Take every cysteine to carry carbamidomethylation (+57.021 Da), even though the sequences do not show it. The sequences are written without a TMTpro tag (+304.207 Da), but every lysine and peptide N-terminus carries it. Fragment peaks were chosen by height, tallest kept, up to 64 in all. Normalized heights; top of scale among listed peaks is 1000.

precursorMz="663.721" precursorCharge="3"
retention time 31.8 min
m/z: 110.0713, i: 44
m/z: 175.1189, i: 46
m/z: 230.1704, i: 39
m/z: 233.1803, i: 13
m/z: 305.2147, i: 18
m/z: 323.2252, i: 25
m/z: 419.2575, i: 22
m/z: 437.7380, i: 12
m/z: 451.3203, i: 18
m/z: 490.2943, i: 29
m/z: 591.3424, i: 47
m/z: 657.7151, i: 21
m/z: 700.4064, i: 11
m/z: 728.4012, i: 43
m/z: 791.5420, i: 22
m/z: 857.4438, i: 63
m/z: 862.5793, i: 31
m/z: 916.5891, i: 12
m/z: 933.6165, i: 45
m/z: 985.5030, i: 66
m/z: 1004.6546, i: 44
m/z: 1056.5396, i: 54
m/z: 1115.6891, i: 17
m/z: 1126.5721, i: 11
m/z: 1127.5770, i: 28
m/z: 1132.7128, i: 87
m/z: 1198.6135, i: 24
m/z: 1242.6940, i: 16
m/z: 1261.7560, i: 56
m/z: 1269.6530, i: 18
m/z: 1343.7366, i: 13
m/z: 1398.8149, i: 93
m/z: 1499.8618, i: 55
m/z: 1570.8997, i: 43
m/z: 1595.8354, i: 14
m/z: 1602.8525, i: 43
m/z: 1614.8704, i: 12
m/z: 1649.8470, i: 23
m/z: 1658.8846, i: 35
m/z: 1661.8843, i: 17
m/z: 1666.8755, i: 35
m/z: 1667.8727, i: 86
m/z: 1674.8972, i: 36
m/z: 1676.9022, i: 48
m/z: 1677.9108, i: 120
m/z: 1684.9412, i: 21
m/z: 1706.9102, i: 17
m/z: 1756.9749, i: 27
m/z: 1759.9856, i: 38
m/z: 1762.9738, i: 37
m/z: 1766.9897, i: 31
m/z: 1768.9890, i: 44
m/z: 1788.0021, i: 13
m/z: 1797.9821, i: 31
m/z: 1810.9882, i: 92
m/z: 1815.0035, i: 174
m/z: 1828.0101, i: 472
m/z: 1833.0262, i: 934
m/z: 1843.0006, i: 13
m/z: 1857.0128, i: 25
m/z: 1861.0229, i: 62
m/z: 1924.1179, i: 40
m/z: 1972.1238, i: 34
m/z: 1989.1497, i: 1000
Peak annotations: 175.1189 -> y1 +R | 791.5420 -> y4 +ALK | 862.5793 -> y5 +A | 933.6165 -> y6 +A | 1004.6546 -> y7 +A | 1132.7128 -> y8 +Q | 1261.7560 -> y9 +E | 1398.8149 -> y10 +H | 1499.8618 -> y11 +T | 1570.8997 -> y12 +A | 419.2575 -> b1 +N | 490.2943 -> b2 +A | 591.3424 -> b3 +T | 728.4012 -> b4 +H | 857.4438 -> b5 +E | 985.5030 -> b6 +Q | 1056.5396 -> b7 +A | 1127.5770 -> b8 +A | 1198.6135 -> b9 +A | 1269.6530 -> b10 +A | 916.5891 -> y6-17 | 1115.6891 -> y8-17 | 700.4064 -> a4 | 657.7151 -> p-18^3+ | 1989.1497 -> p | 110.0713 -> Imm-H | 305.2147 -> cleaved tag
Putative peptide: NATHEQAAAALKR, 99%
Formula: C73[13C]14H147N23[15N]4O25 | Explained intensity: 43% | Bonds covered: 11 of 12 | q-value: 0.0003 | From protein: Disks large homolog 3 (Dlg3, Q62936) | Observed mass: 1988.141 Da | Residues whose order the peaks leave open: L11-K12

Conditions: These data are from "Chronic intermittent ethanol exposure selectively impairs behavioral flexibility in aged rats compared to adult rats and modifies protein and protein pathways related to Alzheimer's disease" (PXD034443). Derived from Rattus norvegicus. Experimental condition: material: hippocampus; time: young adult (8 weeks old at start); tmt mix: ethanol gavage and water gavage rats; fraction: 4. The peptides come from proteins digested with trypsin. The data come from Q Exactive HF.